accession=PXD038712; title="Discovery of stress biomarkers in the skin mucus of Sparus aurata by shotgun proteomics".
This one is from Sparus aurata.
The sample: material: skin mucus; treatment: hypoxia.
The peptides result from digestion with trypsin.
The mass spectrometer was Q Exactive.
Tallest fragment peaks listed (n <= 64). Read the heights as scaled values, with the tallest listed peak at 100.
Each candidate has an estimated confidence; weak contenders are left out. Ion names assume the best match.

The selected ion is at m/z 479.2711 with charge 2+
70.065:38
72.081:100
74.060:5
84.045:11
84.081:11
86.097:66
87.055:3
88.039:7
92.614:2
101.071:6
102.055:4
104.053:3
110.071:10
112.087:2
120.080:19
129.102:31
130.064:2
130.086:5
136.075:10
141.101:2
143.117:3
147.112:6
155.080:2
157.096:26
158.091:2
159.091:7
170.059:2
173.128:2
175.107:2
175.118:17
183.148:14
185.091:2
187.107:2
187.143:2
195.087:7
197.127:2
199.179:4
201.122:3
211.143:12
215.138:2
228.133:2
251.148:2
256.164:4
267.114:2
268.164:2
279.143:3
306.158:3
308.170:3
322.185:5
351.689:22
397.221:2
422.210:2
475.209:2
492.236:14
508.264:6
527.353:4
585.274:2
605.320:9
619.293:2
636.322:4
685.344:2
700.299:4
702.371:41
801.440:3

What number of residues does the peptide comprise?
Residues: 8.

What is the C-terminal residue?
R = arginine.

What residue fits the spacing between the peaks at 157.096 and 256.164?
A gap of 99.068 fits valine (V), residue mass 99.068.

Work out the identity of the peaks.
175.118 -> y1+ +R, 306.158 -> y2+ +M, 492.236 -> y3+ +W, 605.320 -> y4+ +L, 702.371 -> y5+ +P, 351.689 -> y5++, 801.440 -> y6+ +V, 157.096 -> b2+ +GV, 256.164 -> b3+ +V, 158.091 -> y1-NH3+, 475.209 -> y3-NH3+, 685.344 -> y5-NH3+, 129.102 -> a2+, 183.148 -> internal PL-CO, 197.127 -> internal VP, 211.143 -> internal PL, 397.221 -> internal PLW, 70.065 -> immonium P, 72.081 -> immonium V, 86.097 -> immonium L/I, 104.053 -> immonium M, 112.087 -> immonium R-NH3, 159.091 -> immonium W

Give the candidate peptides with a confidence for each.
GVVPLWMR (secure, 99%)

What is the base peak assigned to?
Ion: immonium V. m/z: 72.081. Corresponds to the immonium ion of valine.